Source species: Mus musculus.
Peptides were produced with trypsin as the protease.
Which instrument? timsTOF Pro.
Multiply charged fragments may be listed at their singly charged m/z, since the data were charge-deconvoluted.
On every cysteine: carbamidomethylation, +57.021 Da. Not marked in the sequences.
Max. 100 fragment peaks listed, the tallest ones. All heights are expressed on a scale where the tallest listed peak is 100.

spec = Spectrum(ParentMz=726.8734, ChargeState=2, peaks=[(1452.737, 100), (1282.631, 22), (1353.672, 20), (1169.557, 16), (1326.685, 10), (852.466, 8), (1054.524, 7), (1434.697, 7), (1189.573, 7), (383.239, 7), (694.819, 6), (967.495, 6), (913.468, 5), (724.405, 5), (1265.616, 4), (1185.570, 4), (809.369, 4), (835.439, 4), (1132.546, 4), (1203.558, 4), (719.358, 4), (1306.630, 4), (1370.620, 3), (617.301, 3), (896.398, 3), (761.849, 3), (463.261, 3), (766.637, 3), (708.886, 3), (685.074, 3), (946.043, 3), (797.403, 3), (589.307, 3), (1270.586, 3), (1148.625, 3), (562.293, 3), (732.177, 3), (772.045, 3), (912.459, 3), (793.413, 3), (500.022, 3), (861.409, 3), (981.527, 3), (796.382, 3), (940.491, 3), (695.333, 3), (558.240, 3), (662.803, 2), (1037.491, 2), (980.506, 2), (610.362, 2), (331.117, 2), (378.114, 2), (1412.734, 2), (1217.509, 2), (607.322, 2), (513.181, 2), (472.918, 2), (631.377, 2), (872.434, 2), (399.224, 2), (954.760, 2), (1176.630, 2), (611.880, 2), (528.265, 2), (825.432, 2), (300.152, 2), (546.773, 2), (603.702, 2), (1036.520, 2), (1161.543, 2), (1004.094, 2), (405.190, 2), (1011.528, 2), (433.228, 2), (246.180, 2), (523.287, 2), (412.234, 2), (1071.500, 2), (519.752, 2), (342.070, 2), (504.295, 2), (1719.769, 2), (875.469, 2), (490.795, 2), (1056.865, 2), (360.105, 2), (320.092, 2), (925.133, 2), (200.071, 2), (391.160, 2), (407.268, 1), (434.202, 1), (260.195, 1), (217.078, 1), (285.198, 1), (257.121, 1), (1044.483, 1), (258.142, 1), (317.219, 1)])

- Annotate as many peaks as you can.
  m/z 246.180: y2+
m/z 300.152: ALD internal
m/z 383.239: y3+
m/z 399.224: b4+
m/z 610.362: y5+
m/z 724.405: y6+
m/z 835.439: y7-NH3+
m/z 852.466: y7+
m/z 967.495: y8+
m/z 1036.520: y9-H2O+
m/z 1037.491: y9-NH3+
m/z 1054.524: y9+
m/z 1169.557: y10+
m/z 1189.573: b11-H2O+
m/z 1265.616: y11-NH3+
m/z 1282.631: y11+
m/z 1306.630: b12+
m/z 1353.672: y12+
m/z 1452.737: parent+

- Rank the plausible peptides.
  1. VALDSDQNNIHVK	99%